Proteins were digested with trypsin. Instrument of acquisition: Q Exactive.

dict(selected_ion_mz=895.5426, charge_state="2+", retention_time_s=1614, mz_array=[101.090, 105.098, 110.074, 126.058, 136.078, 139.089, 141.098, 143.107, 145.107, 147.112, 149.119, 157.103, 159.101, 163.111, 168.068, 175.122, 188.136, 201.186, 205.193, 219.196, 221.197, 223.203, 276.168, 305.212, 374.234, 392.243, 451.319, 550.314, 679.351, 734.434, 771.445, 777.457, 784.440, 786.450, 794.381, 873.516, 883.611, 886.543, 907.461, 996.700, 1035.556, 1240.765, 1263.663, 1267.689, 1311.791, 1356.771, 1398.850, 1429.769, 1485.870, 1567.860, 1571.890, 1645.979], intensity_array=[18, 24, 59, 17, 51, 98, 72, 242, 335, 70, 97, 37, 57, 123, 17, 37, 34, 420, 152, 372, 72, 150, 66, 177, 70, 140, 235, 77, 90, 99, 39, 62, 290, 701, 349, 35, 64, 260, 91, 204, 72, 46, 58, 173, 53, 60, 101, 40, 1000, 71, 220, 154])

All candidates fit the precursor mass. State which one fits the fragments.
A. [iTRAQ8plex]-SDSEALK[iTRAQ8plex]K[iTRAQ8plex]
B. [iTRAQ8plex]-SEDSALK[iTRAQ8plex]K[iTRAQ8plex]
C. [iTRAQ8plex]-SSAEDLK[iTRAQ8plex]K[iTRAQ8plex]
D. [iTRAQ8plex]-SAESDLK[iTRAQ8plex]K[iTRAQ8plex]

It's C: [iTRAQ8plex]-SSAEDLK[iTRAQ8plex]K[iTRAQ8plex]. Matching the b and y ions to the spectrum gives 7 for A, 7 for B, 11 for C and 8 for D.

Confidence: very strong
Annotation:
451.319,y1
883.611,y2
996.700,y3
1240.765,y5
1311.791,y6
1398.850,y7
392.243,b1
550.314,b3
679.351,b4
794.381,b5
907.461,b6
886.543,prec-H2O(2+)
305.212,cleaved tag